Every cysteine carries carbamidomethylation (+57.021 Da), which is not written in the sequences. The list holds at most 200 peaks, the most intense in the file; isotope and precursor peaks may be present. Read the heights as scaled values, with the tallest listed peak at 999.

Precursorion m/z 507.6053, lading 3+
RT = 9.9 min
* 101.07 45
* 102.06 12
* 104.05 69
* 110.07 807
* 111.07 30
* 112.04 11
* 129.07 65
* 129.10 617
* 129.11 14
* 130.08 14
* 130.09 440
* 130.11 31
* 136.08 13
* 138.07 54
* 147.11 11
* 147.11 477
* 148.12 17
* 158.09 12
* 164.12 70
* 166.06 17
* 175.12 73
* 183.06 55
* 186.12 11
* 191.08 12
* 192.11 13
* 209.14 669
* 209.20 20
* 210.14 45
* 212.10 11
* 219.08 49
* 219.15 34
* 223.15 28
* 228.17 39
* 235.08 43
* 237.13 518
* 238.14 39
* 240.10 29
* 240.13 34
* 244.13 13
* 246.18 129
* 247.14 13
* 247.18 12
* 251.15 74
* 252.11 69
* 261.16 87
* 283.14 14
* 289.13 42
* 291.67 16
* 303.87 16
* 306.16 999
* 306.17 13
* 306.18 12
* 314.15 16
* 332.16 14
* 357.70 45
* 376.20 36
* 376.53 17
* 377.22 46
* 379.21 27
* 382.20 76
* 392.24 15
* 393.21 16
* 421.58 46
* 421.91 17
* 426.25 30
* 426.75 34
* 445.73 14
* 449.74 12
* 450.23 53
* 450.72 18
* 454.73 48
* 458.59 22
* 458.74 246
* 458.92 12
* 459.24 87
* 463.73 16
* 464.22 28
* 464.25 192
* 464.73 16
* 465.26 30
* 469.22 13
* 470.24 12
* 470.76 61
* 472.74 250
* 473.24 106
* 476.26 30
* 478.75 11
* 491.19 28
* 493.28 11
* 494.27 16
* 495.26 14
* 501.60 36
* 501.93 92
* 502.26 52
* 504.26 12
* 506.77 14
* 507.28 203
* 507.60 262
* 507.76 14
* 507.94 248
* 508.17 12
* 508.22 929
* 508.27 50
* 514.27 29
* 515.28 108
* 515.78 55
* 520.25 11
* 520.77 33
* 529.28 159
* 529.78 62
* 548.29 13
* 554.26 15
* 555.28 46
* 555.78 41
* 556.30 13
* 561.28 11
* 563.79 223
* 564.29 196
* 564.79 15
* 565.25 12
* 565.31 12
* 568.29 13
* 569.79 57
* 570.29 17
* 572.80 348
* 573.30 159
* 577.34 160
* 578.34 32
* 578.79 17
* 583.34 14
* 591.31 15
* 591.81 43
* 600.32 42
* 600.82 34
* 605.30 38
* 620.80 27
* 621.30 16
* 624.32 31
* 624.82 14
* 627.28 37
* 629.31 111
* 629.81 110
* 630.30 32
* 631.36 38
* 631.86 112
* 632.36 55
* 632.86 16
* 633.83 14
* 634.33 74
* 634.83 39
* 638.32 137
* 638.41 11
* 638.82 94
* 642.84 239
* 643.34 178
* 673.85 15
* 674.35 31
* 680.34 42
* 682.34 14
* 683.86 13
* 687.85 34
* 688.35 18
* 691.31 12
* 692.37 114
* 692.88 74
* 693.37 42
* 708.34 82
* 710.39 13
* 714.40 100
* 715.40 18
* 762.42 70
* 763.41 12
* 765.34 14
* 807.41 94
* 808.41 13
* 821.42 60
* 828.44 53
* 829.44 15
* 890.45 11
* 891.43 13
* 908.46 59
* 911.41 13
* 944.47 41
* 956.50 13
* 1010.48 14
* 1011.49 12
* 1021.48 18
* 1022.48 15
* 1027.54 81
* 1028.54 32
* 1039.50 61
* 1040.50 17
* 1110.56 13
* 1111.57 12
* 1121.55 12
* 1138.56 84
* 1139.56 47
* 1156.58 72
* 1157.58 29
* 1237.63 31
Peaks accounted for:
- imm Q, 101.07
- imm E, 102.06
- imm M, 104.05
- imm H, 110.07
- imm H 13C, 111.07
- y1-H2O, 129.10
- y1-NH3, 130.09
- y1, 147.11
- y1 13C, 148.12
- internal-SM-CO, 191.08
- a2, 209.14
- a2 13C, 210.14
- internal-SM, 219.08
- internal-HI-CO, 223.15
- y2-H2O, 228.17
- b2, 237.13
- b2 13C, 238.14
- y2, 246.18
- y2 13C, 247.18
- internal-HI, 251.15
- internal-NH, 252.11
- internal-ISM-H2O, 314.15
- internal-ISM, 332.16
- y6++, 357.70
- y3, 377.22
- b8-H2O++, 463.73
- b8-NH3++, 464.22
- y4, 464.25
- b8-NH3++ 13C, 464.73
- y4 13C, 465.26
- internal-HISM, 469.22
- y8-NH3++, 470.24
- b8++, 472.74
- b8++ 13C, 473.24
- b4-H2O, 476.26
- y8++, 478.75
- b4, 494.27
- prec-H2O+++, 501.60
- prec-NH3+++, 501.93
- prec-NH3+++ 13C, 502.26
- prec+++, 507.60
- prec+++ 13C, 507.94
- prec+++ 13C2, 508.27
- y9++, 514.27
- b9-NH3++, 520.77
- b9++, 529.28
- b9++ 13C, 529.78
- b5-NH3, 548.29
- b10-H2O++, 563.79
- b10-H2O++ 13C, 564.29
- b10-H2O++ 13C2, 564.79
- b5, 565.31
- y10-H2O++, 569.79
- y10-H2O++ 13C, 570.29
- b10++, 572.80
- b10++ 13C, 573.30
- y5, 577.34
- y5 13C, 578.34
- y10++, 578.79
- b11-H2O++, 629.31
- b11-H2O++ 13C, 629.81
- y11-H2O++, 633.83
- y11-NH3++, 634.33
- y11-NH3++ 13C, 634.83
- b11++, 638.32
- b11++ 13C, 638.82
- y11++, 642.84
- y11++ 13C, 643.34
- y12-NH3++, 683.86
- b12++, 687.85
- b12++ 13C, 688.35
- y12++, 692.37
- y12++ 13C, 692.88
- y6, 714.40
- y6 13C, 715.40
- b7, 807.41
- b7 13C, 808.41
- y7, 828.44
- y7 13C, 829.44
- b8, 944.47
- y8, 956.50
- y9, 1027.54
- y9 13C, 1028.54
- y10-H2O, 1138.56
- y10-H2O 13C, 1139.56
- y10, 1156.58
- y10 13C, 1157.58
Proposed peptide: HVKEAQNHISMVK [99%]
Modified residues: none
Molecular formula: C65H109N21O19S
Monoisotopic mass: 1519.7929 Da
Share of listed intensity explained: 62%
From protein: Nebulette (NEBL, O76041)
Taxon: Homo sapiens
Observed mass: 1519.794 Da
Order not fixed by the main ion series: none

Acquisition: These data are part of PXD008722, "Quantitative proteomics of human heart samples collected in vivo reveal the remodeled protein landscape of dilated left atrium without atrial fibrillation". The sample analysed here came from Homo sapiens. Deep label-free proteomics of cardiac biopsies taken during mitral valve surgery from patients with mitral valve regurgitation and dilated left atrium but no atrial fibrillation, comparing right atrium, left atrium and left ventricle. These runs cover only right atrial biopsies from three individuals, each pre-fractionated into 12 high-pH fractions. For digestion, trypsin was used. Setup: Q Exactive, HCD.